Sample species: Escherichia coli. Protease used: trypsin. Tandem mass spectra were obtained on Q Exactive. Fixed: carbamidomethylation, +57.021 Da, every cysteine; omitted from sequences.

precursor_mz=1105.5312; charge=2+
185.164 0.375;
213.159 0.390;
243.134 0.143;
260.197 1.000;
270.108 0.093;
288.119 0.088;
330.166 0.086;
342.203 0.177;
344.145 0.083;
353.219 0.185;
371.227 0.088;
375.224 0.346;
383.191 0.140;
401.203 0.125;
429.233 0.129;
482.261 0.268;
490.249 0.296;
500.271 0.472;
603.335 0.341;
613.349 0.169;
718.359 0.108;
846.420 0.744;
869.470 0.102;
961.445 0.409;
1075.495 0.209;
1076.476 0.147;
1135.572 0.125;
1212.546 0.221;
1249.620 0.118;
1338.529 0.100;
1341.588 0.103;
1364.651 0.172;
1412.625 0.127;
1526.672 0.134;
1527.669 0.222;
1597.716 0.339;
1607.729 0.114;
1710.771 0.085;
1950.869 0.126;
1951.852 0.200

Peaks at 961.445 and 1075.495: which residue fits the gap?
The peaks are 114.050 apart, matching asparagine (N) with residue mass 114.043.

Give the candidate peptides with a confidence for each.
VLESAIANAEHNDGADIDDLK, almost certain

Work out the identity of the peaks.
260.197,y2
375.224,y3
490.249,y4
603.335,y5
718.359,y6
846.420,y8
961.445,y9
1075.495,y10
1212.546,y11
1341.588,y12
1412.625,y13
1526.672,y14
1597.716,y15
213.159,b2
342.203,b3
429.233,b4
500.271,b5
613.349,b6
869.470,b9
1135.572,b11
1249.620,b12
1364.651,b13
1607.729,b16
1950.869,b19
482.261,b5-18
185.164,a2
243.134,internal LE
270.108,internal ESA-18
288.119,internal ESA
330.166,internal LES
344.145,internal DID
401.203,internal LESA
1527.669,y14+i